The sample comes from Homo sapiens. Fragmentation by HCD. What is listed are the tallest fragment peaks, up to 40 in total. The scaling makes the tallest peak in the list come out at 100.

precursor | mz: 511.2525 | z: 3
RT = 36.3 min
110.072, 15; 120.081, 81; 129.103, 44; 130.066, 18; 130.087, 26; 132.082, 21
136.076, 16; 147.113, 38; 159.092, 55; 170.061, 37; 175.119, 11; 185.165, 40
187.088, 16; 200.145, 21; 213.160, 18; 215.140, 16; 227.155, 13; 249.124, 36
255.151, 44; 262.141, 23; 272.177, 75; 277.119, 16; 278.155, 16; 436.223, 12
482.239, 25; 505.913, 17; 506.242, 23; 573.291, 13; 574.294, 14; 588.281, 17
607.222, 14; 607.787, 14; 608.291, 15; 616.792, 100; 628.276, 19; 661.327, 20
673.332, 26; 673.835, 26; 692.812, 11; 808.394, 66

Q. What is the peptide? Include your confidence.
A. WIGPDHDKFSAMK
Confidence: near certain

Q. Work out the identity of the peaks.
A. 110.07 imm H, 120.08 imm F, 129.10 y1-H2O, 130.09 y1-NH3, 147.11 y1, 159.09 imm W, 272.18 a2, 278.16 y2, 436.22 y4, 482.24 y8²⁺, 588.28 y10²⁺, 607.79 y11-H2O²⁺, 608.29 y11-H2O²⁺+i, 616.79 y11²⁺, 673.33 y12²⁺, 673.84 y12²⁺+i

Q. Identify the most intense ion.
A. m/z 616.792 is assigned as y11²⁺, that is, the last 11 residues (GPDHDKFSAMK), charge 2+.